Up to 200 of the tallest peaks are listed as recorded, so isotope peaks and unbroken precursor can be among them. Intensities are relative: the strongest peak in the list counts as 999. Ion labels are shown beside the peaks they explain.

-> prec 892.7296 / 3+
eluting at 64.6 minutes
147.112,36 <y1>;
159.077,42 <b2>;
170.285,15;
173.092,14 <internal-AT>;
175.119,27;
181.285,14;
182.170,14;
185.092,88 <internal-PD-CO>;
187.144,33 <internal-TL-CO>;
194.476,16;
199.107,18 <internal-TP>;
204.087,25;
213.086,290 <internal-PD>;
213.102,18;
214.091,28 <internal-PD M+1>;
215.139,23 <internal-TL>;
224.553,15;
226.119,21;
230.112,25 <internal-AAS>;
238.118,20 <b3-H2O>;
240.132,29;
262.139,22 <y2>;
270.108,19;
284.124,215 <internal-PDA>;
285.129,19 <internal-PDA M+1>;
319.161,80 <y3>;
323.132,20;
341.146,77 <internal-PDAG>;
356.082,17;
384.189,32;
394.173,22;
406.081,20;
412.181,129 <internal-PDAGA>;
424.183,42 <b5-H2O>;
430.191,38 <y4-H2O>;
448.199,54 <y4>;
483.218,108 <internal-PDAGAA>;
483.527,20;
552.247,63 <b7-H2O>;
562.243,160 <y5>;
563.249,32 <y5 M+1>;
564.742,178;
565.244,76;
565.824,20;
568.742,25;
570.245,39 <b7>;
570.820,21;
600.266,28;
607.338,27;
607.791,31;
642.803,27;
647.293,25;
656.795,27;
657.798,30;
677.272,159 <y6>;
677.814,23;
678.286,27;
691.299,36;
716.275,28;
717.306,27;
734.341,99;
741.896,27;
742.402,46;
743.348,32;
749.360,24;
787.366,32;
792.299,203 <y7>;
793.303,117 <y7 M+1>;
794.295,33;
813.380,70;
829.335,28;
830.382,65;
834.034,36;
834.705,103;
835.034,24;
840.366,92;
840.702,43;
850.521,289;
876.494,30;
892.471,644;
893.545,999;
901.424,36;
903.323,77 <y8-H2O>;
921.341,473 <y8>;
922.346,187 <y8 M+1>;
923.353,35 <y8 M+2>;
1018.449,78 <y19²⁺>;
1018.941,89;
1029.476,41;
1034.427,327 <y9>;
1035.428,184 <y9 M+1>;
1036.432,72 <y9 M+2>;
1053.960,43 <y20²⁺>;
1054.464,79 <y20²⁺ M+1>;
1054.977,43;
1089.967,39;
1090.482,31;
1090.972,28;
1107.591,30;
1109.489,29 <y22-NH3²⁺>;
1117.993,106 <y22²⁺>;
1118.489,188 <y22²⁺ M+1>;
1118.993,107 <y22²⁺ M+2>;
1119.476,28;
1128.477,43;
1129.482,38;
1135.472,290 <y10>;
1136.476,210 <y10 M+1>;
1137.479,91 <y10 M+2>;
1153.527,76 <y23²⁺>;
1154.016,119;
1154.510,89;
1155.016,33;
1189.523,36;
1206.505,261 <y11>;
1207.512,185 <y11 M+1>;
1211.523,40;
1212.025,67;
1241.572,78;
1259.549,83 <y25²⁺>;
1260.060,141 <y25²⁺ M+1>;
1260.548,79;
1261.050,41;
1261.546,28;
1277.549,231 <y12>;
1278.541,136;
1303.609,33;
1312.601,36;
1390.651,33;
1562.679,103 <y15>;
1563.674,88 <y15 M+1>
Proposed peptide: GTPDAGAASEEKGDIAATLEDDNEGDK [0.99]
Modifications: none; Monoisotopic mass: 2675.1682 Da; Mass error: -0.5 ppm; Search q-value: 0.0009; Precursor neutral mass: 2675.167 Da

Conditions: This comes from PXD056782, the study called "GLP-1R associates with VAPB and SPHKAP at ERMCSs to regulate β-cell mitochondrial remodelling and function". Species: Rattus norvegicus. Experimental condition: material: beta cell line (insulinoma cells); extract: anti-FLAG co-immunoprecipitate, on-bead tryptic digest. For digestion, trypsin was used. Fragmentation was carried out by HCD, with Q Exactive as the instrument.